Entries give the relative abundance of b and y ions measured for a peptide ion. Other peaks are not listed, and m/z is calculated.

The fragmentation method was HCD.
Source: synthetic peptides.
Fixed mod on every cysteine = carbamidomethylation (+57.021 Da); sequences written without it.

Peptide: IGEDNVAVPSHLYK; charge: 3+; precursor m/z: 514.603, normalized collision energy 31
1) 744.404|100.0 "y6"
2) 372.706|40.7 "y6^2"
3) 914.509|21.3 "y8"
4) 628.294|16.9 "b6"
5) 843.472|16.5 "y7"
6) 529.225|14.1 "b5"
7) 699.331|13.9 "b7"
8) 171.113|9.4 "b2"
9) 714.859|9.0 "y13^2"
10) 147.113|7.9 "y1"
11) 647.351|7.8 "y5"
12) 560.319|4.9 "y4"
13) 310.176|4.0 "y2"
14) 422.240|3.8 "y7^2"
15) 686.349|3.0 "y12^2"
16) 300.155|2.7 "b3"
17) 621.828|2.6 "y11^2"
18) 423.260|2.4 "y3"
19) 415.182|1.9 "b4"
20) 1013.578|1.8 "y9"
21) 798.399|1.4 "b8"
22) 457.758|1.2 "y8^2"

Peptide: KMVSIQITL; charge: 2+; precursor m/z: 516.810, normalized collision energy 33
1) 233.150|100.0 "y2"
2) 132.102|72.7 "y1"
3) 687.386|70.8 "b6"
4) 800.470|35.8 "b7"
5) 559.327|34.1 "b5"
6) 901.518|12.8 "b8"
7) 359.211|11.4 "b3"
8) 446.243|9.8 "b4"
9) 451.262|9.4 "b8^2"
10) 344.197|9.0 "b6^2"
11) 346.234|5.4 "y3"
12) 280.167|4.1 "b5^2"
13) 260.143|3.4 "b2"

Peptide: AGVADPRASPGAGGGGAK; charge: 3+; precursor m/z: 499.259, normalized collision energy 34
1) 541.789|100.0 "y13^2"
2) 634.821|6.1 "y15^2"
3) 712.866|5.6 "y17^2"
4) 228.134|3.7 "b3"
5) 671.347|2.3 "y9"
6) 574.294|2.3 "y8"
7) 446.236|2.1 "y6"
8) 684.355|2.1 "y16^2"
9) 336.177|2.0 "y9^2"
10) 147.113|1.9 "y1"
11) 599.302|1.2 "y14^2"
12) 129.066|1.2 "b2"
13) 829.416|0.9 "y11"
14) 517.273|0.9 "y7"
15) 218.150|0.8 "y2"
16) 825.421|0.7 "b9"
17) 275.171|0.7 "y3"
18) 332.193|0.7 "y4"
19) 389.214|0.6 "y5"
20) 414.198|0.6 "b5"
21) 299.171|0.6 "b4"
22) 758.379|0.5 "y10"
23) 493.262|0.4 "y12^2"
24) 979.496|0.3 "b11"
25) 639.813|0.2 "b16^2"
26) 667.352|0.1 "b7"
27) 1082.570|0.1 "y13"
28) 738.389|0.1 "b8"
29) 415.212|0.1 "y11^2"
30) 490.251|0.1 "b11^2"
31) 195.111|0.1 "y5^2"
32) 1278.619|0.1 "b16"
33) 511.251|0.1 "b6"

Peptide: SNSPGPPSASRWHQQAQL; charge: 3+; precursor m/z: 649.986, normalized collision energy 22
1) 830.421|100.0 "y15^2"
2) 202.082|31.4 "b2"
3) 873.937|27.0 "y16^2"
4) 753.384|20.0 "y13^2"
5) 289.114|18.6 "b3"
6) 781.895|18.0 "y14^2"
7) 577.297|9.8 "y9^2"
8) 908.927|3.7 "b17^2"
9) 704.858|2.9 "y12^2"
10) 132.102|2.4 "y1"
11) 844.898|2.2 "b16^2"
12) 809.379|2.2 "b15^2"
13) 260.160|1.9 "y2"
14) 587.315|1.1 "y5"

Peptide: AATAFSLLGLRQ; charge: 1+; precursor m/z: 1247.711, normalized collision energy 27
1) 1101.641|100.0 "b11"
2) 832.456|24.1 "b9"
3) 775.435|18.0 "b8"
4) 662.351|15.4 "b7"
5) 945.540|12.5 "b10"
6) 303.178|11.1 "y2"
7) 473.283|9.7 "y4"
8) 586.367|8.9 "y5"
9) 699.451|8.3 "y6"
10) 549.267|7.8 "b6"
11) 416.262|6.9 "y3"

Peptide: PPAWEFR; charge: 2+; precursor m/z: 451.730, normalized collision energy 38
1) 805.399|100.0 "y6"
2) 708.346|85.8 "y5"
3) 637.309|56.4 "y4"
4) 322.187|55.4 "y2"
5) 175.119|29.9 "y1"
6) 403.203|16.9 "y6^2"
7) 451.230|15.5 "y3"
8) 452.229|9.0 "b4"
9) 195.113|3.9 "b2"
10) 266.150|3.8 "b3"

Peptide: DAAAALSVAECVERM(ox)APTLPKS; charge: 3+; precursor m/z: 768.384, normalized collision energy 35
1) 331.198|100.0 "y3"
2) 258.108|99.1 "b3"
3) 187.071|81.9 "b2"
4) 329.146|56.3 "b4"
5) 400.183|35.1 "b5"
6) 895.942|23.3 "y16^2"
7) 952.484|14.9 "y17^2"
8) 988.003|13.6 "y18^2"
9) 234.145|13.0 "y2"
10) 642.382|12.1 "y6"
11) 802.892|11.2 "y14^2"
12) 852.426|9.3 "y15^2"
13) 1023.522|9.1 "y19^2"
14) 444.282|6.8 "y4"
15) 513.267|5.3 "b6"
16) 767.374|5.2 "y13^2"
17) 702.852|2.8 "y12^2"
18) 1059.040|2.4 "y20^2"
19) 600.299|2.4 "b7"
20) 106.050|2.3 "y1"
21) 722.348|1.4 "b14^2"
22) 1016.556|1.4 "y9"
23) 545.329|1.2 "y5"
24) 713.419|1.2 "y7"
25) 508.781|1.0 "y9^2"

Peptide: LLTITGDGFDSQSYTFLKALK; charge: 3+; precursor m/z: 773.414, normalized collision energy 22
1) 774.409|100.0 "y13^2"
2) 1046.533|47.9 "y19^2"
3) 939.468|44.8 "y17^2"
4) 888.944|28.5 "y16^2"
5) 227.175|21.7 "b2"
6) 996.010|14.5 "y18^2"
7) 328.223|9.7 "b3"
8) 802.920|4.1 "y14^2"
9) 542.355|3.9 "b5"
10) 860.433|3.2 "y15^2"
11) 700.875|2.4 "y12^2"
12) 643.361|2.2 "y11^2"
13) 1103.076|2.1 "y20^2"
14) 441.307|2.0 "b4"
15) 147.113|1.5 "y1"
16) 260.197|1.2 "y2"

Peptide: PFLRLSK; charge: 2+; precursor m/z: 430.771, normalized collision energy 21
1) 616.414|100.0 "y5"
2) 763.482|76.2 "y6"
3) 245.128|39.2 "b2"
4) 714.430|30.2 "b6"
5) 147.113|17.3 "y1"
6) 503.330|11.2 "y4"
7) 357.719|10.1 "b6^2"
8) 627.398|8.8 "b5"
9) 358.213|8.2 "b3"
10) 234.145|7.8 "y2"
11) 382.245|7.0 "y6^2"
12) 514.314|5.0 "b4"
13) 347.229|5.0 "y3"

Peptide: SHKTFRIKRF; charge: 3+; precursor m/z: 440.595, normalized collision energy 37
1) 548.343|100.0 "y8^2"
2) 225.098|47.2 "b2"
3) 484.295|30.2 "y7^2"
4) 450.282|8.0 "y3"
5) 616.872|6.8 "y9^2"
6) 563.366|6.2 "y4"
7) 322.187|5.9 "y2"
8) 166.086|4.9 "y1"
9) 433.772|4.6 "y6^2"
10) 360.237|4.3 "y5^2"

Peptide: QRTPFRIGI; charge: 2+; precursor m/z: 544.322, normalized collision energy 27
1) 393.722|100.0 "b6^2"
2) 803.477|96.7 "y7"
3) 702.430|73.4 "y6"
4) 285.167|63.0 "b2"
5) 478.775|56.0 "b8^2"
6) 189.123|40.1 "y2"
7) 351.719|22.4 "y6^2"
8) 132.102|22.3 "y1"
9) 302.207|19.1 "y3"
10) 386.215|17.6 "b3"
11) 450.264|14.5 "b7^2"

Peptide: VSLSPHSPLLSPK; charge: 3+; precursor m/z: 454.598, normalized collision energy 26
1) 631.859|100.0 "y12^2"
2) 488.285|65.1 "y9^2"
3) 588.343|28.9 "y11^2"
4) 531.801|28.2 "y10^2"
5) 439.758|23.1 "y8^2"
6) 187.108|18.2 "b2"
7) 741.451|13.7 "y7"
8) 654.419|13.4 "y6"
9) 244.166|11.8 "y2"
10) 975.562|7.8 "y9"
11) 331.198|6.1 "y3"
12) 878.509|5.7 "y8"
13) 1062.594|2.8 "y10"
14) 327.713|2.1 "y6^2"
15) 147.113|1.3 "y1"
16) 444.282|1.2 "y4"
17) 311.171|1.1 "b6^2"
18) 354.687|1.1 "b7^2"
19) 557.366|1.0 "y5"
20) 371.229|0.9 "y7^2"
21) 387.224|0.5 "b4"

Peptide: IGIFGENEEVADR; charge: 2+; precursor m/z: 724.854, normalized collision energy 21
1) 1018.444|100.0 "y9"
2) 583.260|90.6 "y10^2"
3) 1165.512|75.2 "y10"
4) 284.197|52.8 "b3"
5) 639.802|45.2 "y11^2"
6) 832.380|36.5 "y7"
7) 361.183|34.7 "y3"
8) 431.265|24.0 "b4"
9) 668.312|23.8 "y12^2"
10) 961.422|21.7 "y8"
11) 589.294|19.0 "y5"
12) 718.337|16.9 "y6"
13) 175.119|13.1 "y1"
14) 617.329|12.8 "b6"
15) 290.146|12.3 "y2"
16) 1088.526|11.1 "b10"
17) 171.113|8.5 "b2"
18) 1335.618|8.0 "y12"
19) 488.287|6.4 "b5"
20) 989.457|6.0 "b9"
21) 731.372|5.6 "b7"
22) 1274.590|5.5 "b12"
23) 860.415|4.5 "b8"
24) 1159.563|3.3 "b11"
25) 1278.596|2.8 "y11"
26) 481.215|1.2 "y8^2"

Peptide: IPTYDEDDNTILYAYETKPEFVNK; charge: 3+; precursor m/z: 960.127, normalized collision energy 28
1) 733.388|100.0 "y6"
2) 261.156|51.9 "y2"
3) 1254.636|46.0 "y10"
4) 1164.469|40.3 "b10"
5) 1325.674|39.2 "y11"
6) 1277.553|37.2 "b11"
7) 962.531|35.2 "y8"
8) 1091.573|31.9 "y9"
9) 1488.737|29.9 "y12"
10) 744.872|26.7 "y12^2"
11) 211.144|25.1 "b2"
12) 627.822|25.0 "y10^2"
13) 1334.619|24.7 "y22^2"
14) 1202.563|22.0 "y20^2"
15) 1390.637|20.8 "b12"
16) 861.483|20.6 "y7"
17) 1284.095|19.9 "y21^2"
18) 663.340|19.3 "y11^2"
19) 312.192|19.2 "b3"
20) 801.414|18.4 "y13^2"
21) 507.293|17.2 "y4"
22) 1601.821|14.8 "y13"
23) 360.224|14.6 "y3"
24) 147.113|14.4 "y1"
25) 1145.050|13.5 "y19^2"
26) 590.282|12.0 "b5"
27) 1080.528|9.7 "y18^2"
28) 1063.422|9.0 "b9"
29) 949.379|8.5 "b8"
30) 1023.015|8.3 "y17^2"
31) 475.255|7.0 "b4"
32) 965.501|6.6 "y16^2"
33) 1383.145|6.2 "y23^2"
34) 857.956|5.5 "y14^2"
35) 719.325|5.5 "b6"
36) 481.769|5.4 "y8^2"
37) 834.352|5.3 "b7"
38) 908.480|5.1 "y15^2"
39) 546.290|5.0 "y9^2"
40) 1553.701|4.0 "b13"
41) 1624.738|3.7 "b14"
42) 1186.544|3.7 "b20^2"
43) 1309.613|3.4 "b22^2"
44) 636.335|2.4 "y5"
45) 431.245|2.4 "y7^2"
46) 1714.905|2.1 "y14"
47) 1366.634|1.6 "b23^2"